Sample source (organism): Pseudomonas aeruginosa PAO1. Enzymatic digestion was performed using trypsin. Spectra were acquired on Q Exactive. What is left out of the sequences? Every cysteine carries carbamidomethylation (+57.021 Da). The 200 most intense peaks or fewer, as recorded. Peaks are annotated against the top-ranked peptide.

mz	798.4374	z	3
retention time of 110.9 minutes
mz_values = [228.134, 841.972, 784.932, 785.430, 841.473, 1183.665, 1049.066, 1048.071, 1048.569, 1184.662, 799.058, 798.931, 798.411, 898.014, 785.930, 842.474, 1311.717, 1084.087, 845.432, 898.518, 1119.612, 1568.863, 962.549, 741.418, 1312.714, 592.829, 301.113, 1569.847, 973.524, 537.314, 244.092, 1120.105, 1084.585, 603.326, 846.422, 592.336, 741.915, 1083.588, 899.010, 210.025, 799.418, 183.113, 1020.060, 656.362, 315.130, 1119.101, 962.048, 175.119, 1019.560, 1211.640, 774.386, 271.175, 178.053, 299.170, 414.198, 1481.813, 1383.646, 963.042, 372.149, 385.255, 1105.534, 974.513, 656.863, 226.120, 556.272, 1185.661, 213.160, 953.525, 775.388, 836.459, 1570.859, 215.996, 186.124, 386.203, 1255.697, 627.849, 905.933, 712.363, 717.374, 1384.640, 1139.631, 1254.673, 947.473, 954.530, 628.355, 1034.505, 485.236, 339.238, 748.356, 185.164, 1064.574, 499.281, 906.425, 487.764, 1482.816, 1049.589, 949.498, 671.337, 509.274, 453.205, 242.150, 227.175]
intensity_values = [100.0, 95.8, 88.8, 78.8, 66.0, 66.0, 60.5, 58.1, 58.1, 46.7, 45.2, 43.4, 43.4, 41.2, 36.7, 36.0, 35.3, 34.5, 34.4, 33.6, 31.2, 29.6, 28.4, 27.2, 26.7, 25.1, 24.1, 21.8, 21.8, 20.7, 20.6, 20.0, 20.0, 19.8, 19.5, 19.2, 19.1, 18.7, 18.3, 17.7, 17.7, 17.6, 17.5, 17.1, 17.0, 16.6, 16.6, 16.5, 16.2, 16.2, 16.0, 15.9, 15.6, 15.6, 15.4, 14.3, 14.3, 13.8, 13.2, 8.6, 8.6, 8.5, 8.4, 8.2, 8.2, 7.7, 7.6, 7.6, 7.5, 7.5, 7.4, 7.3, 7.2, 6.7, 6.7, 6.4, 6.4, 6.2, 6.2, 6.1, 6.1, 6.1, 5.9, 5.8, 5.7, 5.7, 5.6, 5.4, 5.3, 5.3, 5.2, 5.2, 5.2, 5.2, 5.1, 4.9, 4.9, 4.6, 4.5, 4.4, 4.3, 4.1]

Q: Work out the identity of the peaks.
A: 175.119 is y1 | 226.120 is int. GAP | 227.175 is int. LI | 228.134 is b3 | 242.150 is int. QL | 244.092 is int. DQ | 271.175 is y2-NH3 | 299.170 is b4 | 301.113 is int. GDQ | 315.130 is int. AAGD | 339.238 is int. PIK | 372.149 is int. AGDQ | 385.255 is y3 | 414.198 is int. GDQL | 453.205 is b6-H2O | 592.336 is y11^2+ | 603.326 is y5 | 627.849 is y12^2+ | 628.355 is y12^2+ M+1 | 656.362 is y13^2+ | 656.863 is y13^2+ M+1 | 712.363 is b8 | 717.374 is y6 | 741.418 is y15^2+ | 741.915 is y15^2+ M+1 | 774.386 is y7 | 775.388 is y7 M+1 | 784.932 is y16^2+ | 785.430 is y16^2+ M+1 | 785.930 is y16^2+ M+2 | 841.473 is y17^2+ | 841.972 is y17^2+ M+1 | 842.474 is y17^2+ M+2 | 845.432 is y8 | 898.014 is y18^2+ | 898.518 is y18^2+ M+1 | 953.525 is y19-NH3^2+ | 962.048 is y19^2+ | 962.549 is y19^2+ M+1 | 963.042 is y19^2+ M+2 | 973.524 is y9 | 1019.560 is y20^2+ | 1020.060 is y20^2+ M+1 | 1048.071 is y21^2+ | 1048.569 is y21^2+ M+1 | 1049.066 is y21^2+ M+2 | 1064.574 is b12-H2O | 1083.588 is y22^2+ | 1084.087 is y22^2+ M+1 | 1084.585 is y22^2+ M+2 | 1119.101 is y23^2+ | 1119.612 is y23^2+ M+1 | 1120.105 is y23^2+ M+2 | 1183.665 is y11 | 1184.662 is y11 M+1 | 1185.661 is y11 M+2 | 1311.717 is y13 | 1312.714 is y13 M+1 | 1481.813 is y15 | 1482.816 is y15 M+1 | 1568.863 is y16

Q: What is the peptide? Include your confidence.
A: GVAAGDQLISGIGAPIKAGNSMPLR (0.99)

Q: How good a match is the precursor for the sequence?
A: Error +0.3 ppm vs. calculated m/z 798.4372.

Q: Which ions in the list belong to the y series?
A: y1, y3, y5, y6, y7, y8, y9, y11, y12, y13, y15, y16, y17, y18, y19, y20, y21, y22 and y23.